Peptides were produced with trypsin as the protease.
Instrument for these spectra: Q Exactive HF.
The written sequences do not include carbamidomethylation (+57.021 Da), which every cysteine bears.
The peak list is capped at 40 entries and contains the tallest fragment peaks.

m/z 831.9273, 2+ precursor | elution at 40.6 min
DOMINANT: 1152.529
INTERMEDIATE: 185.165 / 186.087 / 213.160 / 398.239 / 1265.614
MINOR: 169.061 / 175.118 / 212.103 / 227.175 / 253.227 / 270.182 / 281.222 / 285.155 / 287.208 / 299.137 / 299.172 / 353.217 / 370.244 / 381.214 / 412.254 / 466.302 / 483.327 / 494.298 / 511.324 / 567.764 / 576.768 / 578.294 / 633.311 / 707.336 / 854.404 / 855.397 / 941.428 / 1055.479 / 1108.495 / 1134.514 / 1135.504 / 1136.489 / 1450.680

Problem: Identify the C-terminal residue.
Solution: Arginine, R.

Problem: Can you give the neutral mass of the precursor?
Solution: By the relation M = (m/z − 1.00728) × 2, M is 1661.840 Da.

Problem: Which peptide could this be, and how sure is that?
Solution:
#1 LVGQLPNSFESTNTR, probability 0.99

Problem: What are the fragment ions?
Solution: 175.118 = y1 +R; 578.294 = y5; 707.336 = y6 +E; 854.404 = y7 +F; 941.428 = y8 +S; 1055.479 = y9 +N; 1152.529 = y10 +P; 576.768 = y10 2+; 1265.614 = y11 +L; 633.311 = y11 2+; 1450.680 = y13 +GQ; 213.160 = b2 +LV; 270.182 = b3 +G; 398.239 = b4 +Q; 511.324 = b5 +L; 1134.514 = y10-H2O; 1135.504 = y10-NH3; 567.764 = y10-H2O 2+; 381.214 = b4-NH3; 494.298 = b5-NH3; 185.165 = a2; 370.244 = a4; 483.327 = a5; 186.087 = internal-GQ; 212.103 = internal-PN; 285.155 = internal-VGQ; 299.137 = internal-PNS; 299.172 = internal-GQL

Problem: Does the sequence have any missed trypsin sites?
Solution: Zero missed sites.